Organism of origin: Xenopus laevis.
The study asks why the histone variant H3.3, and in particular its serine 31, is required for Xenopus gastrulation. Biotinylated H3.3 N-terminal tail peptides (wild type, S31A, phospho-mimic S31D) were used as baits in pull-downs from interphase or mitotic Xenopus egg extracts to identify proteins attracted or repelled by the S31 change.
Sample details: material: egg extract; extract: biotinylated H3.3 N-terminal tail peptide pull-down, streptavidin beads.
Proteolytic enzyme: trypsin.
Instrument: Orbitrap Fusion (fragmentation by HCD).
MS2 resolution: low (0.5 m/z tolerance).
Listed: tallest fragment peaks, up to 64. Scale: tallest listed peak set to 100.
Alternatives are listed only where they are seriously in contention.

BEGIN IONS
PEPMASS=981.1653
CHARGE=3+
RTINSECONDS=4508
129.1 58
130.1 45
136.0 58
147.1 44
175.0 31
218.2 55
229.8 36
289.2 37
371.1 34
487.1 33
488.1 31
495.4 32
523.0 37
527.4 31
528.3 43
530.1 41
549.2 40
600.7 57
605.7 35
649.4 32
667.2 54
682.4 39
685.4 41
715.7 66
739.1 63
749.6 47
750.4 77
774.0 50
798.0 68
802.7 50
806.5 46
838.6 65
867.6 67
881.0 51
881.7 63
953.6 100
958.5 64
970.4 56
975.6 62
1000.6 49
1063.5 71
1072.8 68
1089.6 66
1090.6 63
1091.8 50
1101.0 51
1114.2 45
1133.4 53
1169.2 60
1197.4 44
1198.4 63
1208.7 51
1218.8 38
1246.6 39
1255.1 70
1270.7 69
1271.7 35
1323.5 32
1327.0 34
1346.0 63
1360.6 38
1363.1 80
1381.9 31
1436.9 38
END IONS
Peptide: [Acetyl]-MLSRPKPGESEEDLLQFQHQFLAAK - high
PTMs: acetylation on the N-terminus; Chemical formula: C131H205N35O40S; Calculated monoisotopic mass: 2940.4804 Da; Precursor error: -2.1 ppm; Matched intensity: 18%; Cleavages seen: 9 of 24; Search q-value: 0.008
Peak annotations:
ion	m/z
y_1+	147.1
y_2+	218.2
y_3+	289.2
y_5+	549.2
b_14++	806.5
b_17++	1000.6
y_9+	1089.6
b_19++	1133.4
b_20++	1197.4
b_21++	1270.7
b_23++	1363.1